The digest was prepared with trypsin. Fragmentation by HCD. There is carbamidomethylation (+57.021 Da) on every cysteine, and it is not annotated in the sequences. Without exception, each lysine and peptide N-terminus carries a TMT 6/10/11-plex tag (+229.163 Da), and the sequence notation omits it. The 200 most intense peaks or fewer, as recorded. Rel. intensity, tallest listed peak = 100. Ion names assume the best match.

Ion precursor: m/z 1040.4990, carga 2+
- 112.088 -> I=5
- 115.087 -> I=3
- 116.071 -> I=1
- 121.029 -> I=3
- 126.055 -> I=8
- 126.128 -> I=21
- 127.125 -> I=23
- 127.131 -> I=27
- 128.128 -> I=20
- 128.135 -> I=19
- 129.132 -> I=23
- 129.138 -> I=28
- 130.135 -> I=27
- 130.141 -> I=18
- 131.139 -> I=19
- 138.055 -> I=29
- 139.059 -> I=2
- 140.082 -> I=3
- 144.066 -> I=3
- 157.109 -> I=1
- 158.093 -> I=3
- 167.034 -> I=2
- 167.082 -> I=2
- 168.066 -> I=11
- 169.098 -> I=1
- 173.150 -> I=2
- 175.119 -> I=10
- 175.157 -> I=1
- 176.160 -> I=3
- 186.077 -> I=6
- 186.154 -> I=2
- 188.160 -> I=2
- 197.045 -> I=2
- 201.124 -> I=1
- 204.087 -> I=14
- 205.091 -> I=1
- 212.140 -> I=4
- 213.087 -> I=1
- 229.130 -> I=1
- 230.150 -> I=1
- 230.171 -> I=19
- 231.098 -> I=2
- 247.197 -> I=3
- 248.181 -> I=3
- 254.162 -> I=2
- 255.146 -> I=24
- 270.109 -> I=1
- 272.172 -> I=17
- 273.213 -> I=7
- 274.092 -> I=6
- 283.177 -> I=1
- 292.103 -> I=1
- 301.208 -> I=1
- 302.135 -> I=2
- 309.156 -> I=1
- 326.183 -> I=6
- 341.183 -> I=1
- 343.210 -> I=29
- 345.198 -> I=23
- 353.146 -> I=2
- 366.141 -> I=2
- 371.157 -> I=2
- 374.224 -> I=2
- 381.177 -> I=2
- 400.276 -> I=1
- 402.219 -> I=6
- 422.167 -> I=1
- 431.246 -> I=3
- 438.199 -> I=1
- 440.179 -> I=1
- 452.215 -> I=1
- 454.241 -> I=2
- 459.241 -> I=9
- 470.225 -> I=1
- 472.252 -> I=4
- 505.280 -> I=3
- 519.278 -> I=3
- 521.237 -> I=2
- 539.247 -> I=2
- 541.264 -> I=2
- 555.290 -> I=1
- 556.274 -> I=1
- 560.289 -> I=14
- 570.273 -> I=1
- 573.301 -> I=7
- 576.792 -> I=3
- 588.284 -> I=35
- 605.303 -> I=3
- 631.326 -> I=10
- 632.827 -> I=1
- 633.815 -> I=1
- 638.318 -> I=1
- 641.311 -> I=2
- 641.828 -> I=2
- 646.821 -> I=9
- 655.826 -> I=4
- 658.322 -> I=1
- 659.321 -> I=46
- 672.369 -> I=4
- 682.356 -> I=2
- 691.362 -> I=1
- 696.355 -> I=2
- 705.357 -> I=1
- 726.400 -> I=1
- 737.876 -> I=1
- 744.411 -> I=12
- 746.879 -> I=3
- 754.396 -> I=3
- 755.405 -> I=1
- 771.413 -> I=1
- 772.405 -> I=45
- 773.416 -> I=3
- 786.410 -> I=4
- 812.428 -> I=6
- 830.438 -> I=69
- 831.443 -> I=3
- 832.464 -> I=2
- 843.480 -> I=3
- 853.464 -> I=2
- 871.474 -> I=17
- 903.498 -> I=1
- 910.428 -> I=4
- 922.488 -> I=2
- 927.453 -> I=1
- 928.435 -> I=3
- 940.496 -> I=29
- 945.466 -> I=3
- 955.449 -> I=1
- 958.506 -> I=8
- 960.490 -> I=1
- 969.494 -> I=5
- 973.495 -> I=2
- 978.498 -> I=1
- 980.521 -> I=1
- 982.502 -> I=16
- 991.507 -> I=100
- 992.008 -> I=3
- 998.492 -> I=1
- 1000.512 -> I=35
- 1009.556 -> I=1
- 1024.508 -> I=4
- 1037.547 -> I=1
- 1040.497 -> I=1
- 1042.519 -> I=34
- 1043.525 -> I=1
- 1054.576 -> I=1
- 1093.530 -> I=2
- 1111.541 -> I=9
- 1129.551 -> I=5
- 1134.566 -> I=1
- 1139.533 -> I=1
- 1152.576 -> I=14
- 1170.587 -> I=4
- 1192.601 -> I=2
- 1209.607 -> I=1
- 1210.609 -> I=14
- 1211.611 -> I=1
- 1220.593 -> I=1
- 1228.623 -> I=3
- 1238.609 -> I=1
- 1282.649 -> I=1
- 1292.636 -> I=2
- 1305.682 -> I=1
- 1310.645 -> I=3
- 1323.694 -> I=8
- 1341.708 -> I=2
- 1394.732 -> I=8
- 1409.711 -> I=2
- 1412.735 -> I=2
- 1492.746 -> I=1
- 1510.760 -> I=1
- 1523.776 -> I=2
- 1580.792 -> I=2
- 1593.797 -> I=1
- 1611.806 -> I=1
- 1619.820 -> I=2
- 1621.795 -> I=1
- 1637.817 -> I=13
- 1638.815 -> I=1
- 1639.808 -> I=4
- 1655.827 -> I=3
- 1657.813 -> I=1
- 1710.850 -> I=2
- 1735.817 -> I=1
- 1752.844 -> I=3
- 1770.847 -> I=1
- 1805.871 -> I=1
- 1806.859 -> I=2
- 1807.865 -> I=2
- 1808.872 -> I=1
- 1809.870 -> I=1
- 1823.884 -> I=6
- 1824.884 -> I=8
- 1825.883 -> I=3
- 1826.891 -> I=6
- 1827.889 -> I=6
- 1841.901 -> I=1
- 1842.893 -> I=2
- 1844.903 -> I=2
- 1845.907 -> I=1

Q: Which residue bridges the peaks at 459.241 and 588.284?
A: The gap is 129.043, which matches glutamate (E), residue mass 129.043.

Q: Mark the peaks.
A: 175.119 y1, 272.172 y2, 343.210 y3, 472.252 y4, 573.301 y5, 672.369 y6, 830.438 y8, 945.466 y9, 1042.519 y10, 345.198 b1, 402.219 b2, 459.241 b3, 588.284 b4, 659.321 b5, 772.405 b6, 871.474 b7, 157.109 y1-18, 158.093 y1-17, 254.162 y2-18, 255.146 y2-17, 326.183 y3-17, 454.241 y4-18, 555.290 y5-18, 556.274 y5-17, 812.428 y8-18, 927.453 y9-18, 928.435 y9-17, 1024.508 y10-18, 1111.541 y11-98, 1210.609 y12-98, 1323.694 y13-98, 1394.732 y14-98, 1523.776 y15-98, 1580.792 y16-98, 1637.817 y17-98, 570.273 b4-18, 641.311 b5-18, 754.396 b6-18, 853.464 b7-18, 940.496 b8-98, 1037.547 b9-98, 1152.576 b10-98, 1209.607 b11-98, 1310.645 b12-98, 1409.711 b13-98, 1510.760 b14-98, 1639.808 b15-98, 1710.850 b16-98, 374.224 a2, 431.246 a3, 560.289 a4, 631.326 a5, 744.411 a6, 843.480 a7, 991.507 parent-98^2, 1040.497 parent^2, 169.098 internal-AP, 201.124 internal-TV, 213.087 internal-PD, 231.098 internal-TE, 270.109 internal-PDG, 302.135 internal-TEA, 371.157 internal-PDGT, 470.225 internal-PDGTV, 112.088 immonium R-17, 230.171 cleaved tag, 126.128 tag reporter, 127.125 tag reporter, 127.131 tag reporter, 128.128 tag reporter, 128.135 tag reporter, 129.132 tag reporter, 129.138 tag reporter, 130.135 tag reporter, 130.141 tag reporter, 131.139 tag reporter, 755.405 b6-18 13C, 773.416 b6 13C, 831.443 y8 13C, 992.008 parent-98^2 13C, 1043.525 y10 13C, 1211.611 y12-98 13C, 1638.815 y17-98 13C

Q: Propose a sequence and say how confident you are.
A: DGGEALVS[+79.9663]PDGTVTEAPR - 0.99